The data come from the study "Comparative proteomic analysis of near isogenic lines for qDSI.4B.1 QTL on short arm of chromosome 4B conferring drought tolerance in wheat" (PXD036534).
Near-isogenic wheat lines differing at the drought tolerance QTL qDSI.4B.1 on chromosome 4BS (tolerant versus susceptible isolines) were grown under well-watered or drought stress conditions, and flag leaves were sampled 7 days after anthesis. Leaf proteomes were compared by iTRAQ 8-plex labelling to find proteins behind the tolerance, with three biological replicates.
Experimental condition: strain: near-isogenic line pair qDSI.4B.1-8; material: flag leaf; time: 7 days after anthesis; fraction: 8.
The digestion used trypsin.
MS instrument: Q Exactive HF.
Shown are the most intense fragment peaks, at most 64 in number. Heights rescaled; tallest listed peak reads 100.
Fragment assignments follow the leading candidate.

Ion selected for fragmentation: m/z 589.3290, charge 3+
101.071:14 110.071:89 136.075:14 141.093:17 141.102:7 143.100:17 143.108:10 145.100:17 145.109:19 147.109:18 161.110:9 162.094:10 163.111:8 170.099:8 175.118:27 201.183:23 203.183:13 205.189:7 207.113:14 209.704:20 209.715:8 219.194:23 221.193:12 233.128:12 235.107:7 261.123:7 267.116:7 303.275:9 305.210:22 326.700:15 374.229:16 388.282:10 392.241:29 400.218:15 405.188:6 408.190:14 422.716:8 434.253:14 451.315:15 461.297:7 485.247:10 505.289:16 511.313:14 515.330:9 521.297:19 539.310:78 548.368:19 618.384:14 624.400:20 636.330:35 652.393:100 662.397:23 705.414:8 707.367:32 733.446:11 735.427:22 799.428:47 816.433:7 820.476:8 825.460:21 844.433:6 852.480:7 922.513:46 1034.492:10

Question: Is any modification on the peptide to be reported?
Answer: Yes, namely an iTRAQ 8-plex tag on the N-terminus, oxidation on M4 and an iTRAQ 8-plex tag on K9.

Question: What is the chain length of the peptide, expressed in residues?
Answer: A total of 10 residues.

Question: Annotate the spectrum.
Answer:
- y2 +K(+304.21)P, 548.368
- y4 +GQ, 733.446
- y5 +S, 820.476
- b1 +(+304.21)-S, 392.241
- b2 +F, 539.310
- b3 +I, 652.393
- b4 +M(+15.99), 799.428
- b2-H2O, 521.297
- b4-CH4SO, 735.427
- a2, 511.313
- a3, 624.400
- int(FIM(+15.99)), 408.190
- int(GQK(+304.21)), 618.384
- int(SGQK(+304.21)), 705.414
- imm(Q), 101.071
- intact tag, 305.210

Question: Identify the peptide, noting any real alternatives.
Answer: (+304.21)-SFIM(+15.99)FSGQK(+304.21)P [0.99]
Apparently also in the isolation window: (+304.21)-EAMAHPYFLQVR/3 at m/z 589.32, with y1 175.118, b2 505.289, y4 515.330, b3 636.330, y5 662.397, b4 707.367, y6 825.460, y7 922.513